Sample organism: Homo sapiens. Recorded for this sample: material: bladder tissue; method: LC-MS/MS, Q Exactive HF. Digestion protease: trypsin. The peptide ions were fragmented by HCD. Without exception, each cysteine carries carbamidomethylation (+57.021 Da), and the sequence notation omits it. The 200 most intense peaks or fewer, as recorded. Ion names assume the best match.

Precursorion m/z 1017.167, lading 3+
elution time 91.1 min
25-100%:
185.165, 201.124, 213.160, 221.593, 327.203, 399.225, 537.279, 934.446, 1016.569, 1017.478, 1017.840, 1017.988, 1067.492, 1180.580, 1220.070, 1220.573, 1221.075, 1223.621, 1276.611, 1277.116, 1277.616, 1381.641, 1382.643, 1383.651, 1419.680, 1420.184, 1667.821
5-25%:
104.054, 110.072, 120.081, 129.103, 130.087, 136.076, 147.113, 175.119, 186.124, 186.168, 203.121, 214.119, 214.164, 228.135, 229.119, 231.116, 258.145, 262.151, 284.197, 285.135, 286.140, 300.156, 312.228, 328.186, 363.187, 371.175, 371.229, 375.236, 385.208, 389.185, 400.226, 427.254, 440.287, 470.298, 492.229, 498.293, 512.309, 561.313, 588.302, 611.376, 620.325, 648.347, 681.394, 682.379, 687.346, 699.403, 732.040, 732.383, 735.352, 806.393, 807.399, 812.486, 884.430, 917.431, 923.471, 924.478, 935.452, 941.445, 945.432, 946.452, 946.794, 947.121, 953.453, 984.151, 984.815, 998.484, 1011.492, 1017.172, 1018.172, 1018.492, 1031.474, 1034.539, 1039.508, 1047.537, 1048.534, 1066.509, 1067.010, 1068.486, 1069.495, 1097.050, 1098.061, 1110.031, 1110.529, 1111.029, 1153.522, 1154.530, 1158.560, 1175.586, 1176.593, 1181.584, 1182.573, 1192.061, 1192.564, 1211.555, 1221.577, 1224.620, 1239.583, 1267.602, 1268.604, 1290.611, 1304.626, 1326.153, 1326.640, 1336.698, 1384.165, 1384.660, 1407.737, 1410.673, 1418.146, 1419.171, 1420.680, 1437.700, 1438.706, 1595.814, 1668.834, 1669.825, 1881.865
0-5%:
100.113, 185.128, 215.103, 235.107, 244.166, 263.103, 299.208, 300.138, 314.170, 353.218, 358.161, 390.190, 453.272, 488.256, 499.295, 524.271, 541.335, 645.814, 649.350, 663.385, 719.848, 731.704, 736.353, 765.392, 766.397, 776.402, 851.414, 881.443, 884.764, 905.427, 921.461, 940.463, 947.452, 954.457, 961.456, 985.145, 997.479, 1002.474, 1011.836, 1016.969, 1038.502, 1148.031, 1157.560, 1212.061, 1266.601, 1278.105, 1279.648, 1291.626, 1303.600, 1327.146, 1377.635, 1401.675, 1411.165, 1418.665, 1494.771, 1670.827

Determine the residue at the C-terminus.
K, lysine.

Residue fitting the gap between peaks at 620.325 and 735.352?
The separation is 115.027, consistent with aspartate (D) at residue mass 115.027.

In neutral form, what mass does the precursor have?
The neutral mass is 3048.479 Da, from (m/z − 1.00728) × 3.

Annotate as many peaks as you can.
147.113 [y1] | 363.187 [y3] | 492.229 [y4] | 620.325 [y5] | 735.352 [y6] | 806.393 [y7] | 934.446 [y8] | 1047.537 [y9] | 524.271 [y9(2+)] | 1175.586 [y10] | 588.302 [y10(2+)] | 1290.611 [y11] | 645.814 [y11(2+)] | 1437.700 [y12] | 1881.865 [y16] | 941.445 [y16(2+)] | 1066.509 [y18(2+)] | 1110.031 [y19(2+)] | 1220.070 [y21(2+)] | 1276.611 [y22(2+)] | 1326.153 [y23(2+)] | 1419.171 [y25(2+)] | 946.452 [y25(3+)] | 984.151 [y26(3+)] | 213.160 [b2] | 284.197 [b3] | 399.225 [b4] | 498.293 [b5] | 611.376 [b6] | 1279.648 [b23(2+)] | 129.103 [y1-H2O] | 130.087 [y1-NH3] | 258.145 [y2-H2O] | 917.431 [y8-NH3] | 1158.560 [y10-NH3] | 1211.555 [y21-NH3(2+)] | 1267.602 [y22-H2O(2+)] | 1410.673 [y25-NH3(2+)] | 185.165 [a2] | 371.229 [a4] | 470.298 [a5] | 1011.492 [precursor-NH3(3+)] | 1017.172 [precursor(3+)] | 185.128 [internal-LA] | 201.124 [internal-LS] | 215.103 [internal-DV] | 235.107 [internal-DF-CO] | 263.103 [internal-DF] | 286.140 [internal-ADV] | 300.156 [internal-LAD] | 328.186 [internal-DVL] | 358.161 [internal-LED] | 385.208 [internal-DVLG] | 110.072 [Imm-H] | 120.081 [Imm-F] | 136.076 [Imm-Y] | 186.168 [a2 iso1] | 214.164 [b2 iso1] | 400.226 [b4 iso1] | 499.295 [b5 iso1] | 736.353 [y6 iso1] | 807.399 [y7 iso1] | 935.452 [y8 iso1] | 946.794 [y25(3+) iso1] | 947.121 [y25(3+) iso2] | 947.452 [y25(3+) iso3] | 1048.534 [y9 iso1] | 1067.010 [y18(2+) iso1] | 1110.529 [y19(2+) iso1] | 1111.029 [y19(2+) iso2] | 1176.593 [y10 iso1] | 1212.061 [y21-NH3(2+) iso1] | 1220.573 [y21(2+) iso1] | 1221.075 [y21(2+) iso2] | 1221.577 [y21(2+) iso3] | 1277.116 [y22(2+) iso1] | 1277.616 [y22(2+) iso2] | 1411.165 [y25-NH3(2+) iso1] | 1419.680 [y25(2+) iso1] | 1420.184 [y25(2+) iso2] | 1420.680 [y25(2+) iso3]

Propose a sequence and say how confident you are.
VLADVLGYSHLSLEDFDQIQADKESEK
Estimated probability: 90%